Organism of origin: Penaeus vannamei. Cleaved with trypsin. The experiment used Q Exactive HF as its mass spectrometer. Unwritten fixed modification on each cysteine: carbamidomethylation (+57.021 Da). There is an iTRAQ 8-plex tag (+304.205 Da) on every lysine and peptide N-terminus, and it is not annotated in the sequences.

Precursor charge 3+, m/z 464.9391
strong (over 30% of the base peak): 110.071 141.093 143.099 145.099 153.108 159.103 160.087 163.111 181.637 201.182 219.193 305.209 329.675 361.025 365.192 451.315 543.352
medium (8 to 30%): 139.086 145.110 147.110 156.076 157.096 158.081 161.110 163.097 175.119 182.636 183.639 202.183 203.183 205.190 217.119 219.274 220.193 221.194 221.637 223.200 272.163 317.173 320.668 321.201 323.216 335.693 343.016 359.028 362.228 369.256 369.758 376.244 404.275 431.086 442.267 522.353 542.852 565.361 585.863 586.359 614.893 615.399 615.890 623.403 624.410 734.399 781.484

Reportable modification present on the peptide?
No, there is none to report.

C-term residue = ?
K, lysine.

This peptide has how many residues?
Residues: 7.

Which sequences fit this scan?
HTDAVNK (confidence 0.95)

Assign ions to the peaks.
451.32 = y1; 565.36 = y2; 442.27 = b1; 221.64 = b1²⁺; 272.16 = b2²⁺; 329.68 = b3²⁺; 365.19 = b4²⁺; 320.67 = b3-H2O²⁺; 110.07 = imm(H); 305.21 = whole tag

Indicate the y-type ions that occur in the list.
y1 and y2.